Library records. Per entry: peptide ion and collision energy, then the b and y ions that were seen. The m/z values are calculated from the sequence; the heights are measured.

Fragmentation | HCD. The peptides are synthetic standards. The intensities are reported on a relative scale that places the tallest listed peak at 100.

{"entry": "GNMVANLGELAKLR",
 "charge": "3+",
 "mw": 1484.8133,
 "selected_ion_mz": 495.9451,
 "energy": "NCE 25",
 "peaks": {"172.072": [17, "b2"],"175.119": [1, "y1"],"288.203": [2, "y2"],"303.112": [13, "b3"],"393.745": [3, "y7^2"],"402.181": [3, "b4"],"416.298": [2, "y3"],"450.287": [7, "y8^2"],"487.335": [3, "y4"],"507.309": [12, "y9^2"],"542.827": [100, "y10^2"],"592.362": [52, "y11^2"],"600.419": [2, "y5"],"657.882": [32, "y12^2"],"729.462": [1, "y6"],"786.483": [10, "y7"],"899.567": [2, "y8"]}}

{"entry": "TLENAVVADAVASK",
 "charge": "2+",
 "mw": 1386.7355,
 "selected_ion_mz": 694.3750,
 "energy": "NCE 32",
 "peaks": {"147.113": [6, "y1"],"215.139": [72, "b2"],"234.145": [15, "y2"],"305.182": [35, "y3"],"344.182": [15, "b3"],"404.250": [15, "y4"],"458.225": [7, "b4"],"475.287": [26, "y5"],"529.262": [25, "b5"],"590.314": [21, "y6"],"628.330": [6, "b6"],"661.352": [59, "y7"],"727.398": [2, "b7"],"760.420": [100, "y8"],"859.488": [57, "y9"],"930.525": [23, "y10"],"1044.568": [27, "y11"],"1173.611": [27, "y12"]}}

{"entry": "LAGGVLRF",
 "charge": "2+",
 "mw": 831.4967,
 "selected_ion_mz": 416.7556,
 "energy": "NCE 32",
 "peaks": {"166.086": [2, "y1"],"185.128": [15, "b2"],"242.150": [1, "b3"],"322.187": [3, "y2"],"435.271": [8, "y3"],"534.340": [3, "y4"],"591.361": [9, "y5"],"648.383": [100, "y6"],"719.420": [64, "y7"]}}

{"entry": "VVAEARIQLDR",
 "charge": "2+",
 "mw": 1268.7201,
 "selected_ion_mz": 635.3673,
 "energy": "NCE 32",
 "peaks": {"175.119": [100, "y1"],"199.144": [24, "b2"],"270.181": [6, "b3"],"290.146": [4, "y2"],"399.224": [3, "b4"],"400.741": [2, "y6^2"],"403.230": [3, "y3"],"436.259": [46, "y7^2"],"531.289": [5, "y4"],"536.299": [5, "y9^2"],"585.833": [5, "y10^2"],"644.373": [10, "y5"],"867.505": [4, "b8"],"980.589": [3, "b9"],"1071.591": [1, "y9"],"1095.616": [48, "b10"]}}

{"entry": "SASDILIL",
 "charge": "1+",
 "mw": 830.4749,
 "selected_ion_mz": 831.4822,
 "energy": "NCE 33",
 "peaks": {"159.076": [23, "b2"],"245.186": [6, "y2"],"246.108": [9, "b3"],"361.135": [100, "b4"],"474.219": [95, "b5"],"587.304": [55, "b6"],"700.388": [7, "b7"]}}

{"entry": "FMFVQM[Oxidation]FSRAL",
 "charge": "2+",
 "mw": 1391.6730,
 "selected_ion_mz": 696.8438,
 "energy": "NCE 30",
 "peaks": {"132.102": [13, "y1"],"203.139": [6, "y2"],"279.116": [100, "b2"],"359.240": [12, "y3"],"426.185": [42, "b3"],"434.721": [10, "y7^2"],"446.272": [20, "y4"],"525.253": [4, "b4"],"557.789": [5, "y9^2"],"593.341": [31, "y5"],"740.376": [32, "y6"],"868.435": [63, "y7"],"967.503": [34, "y8"],"1114.571": [33, "y9"],"1245.612": [3, "y10"]}}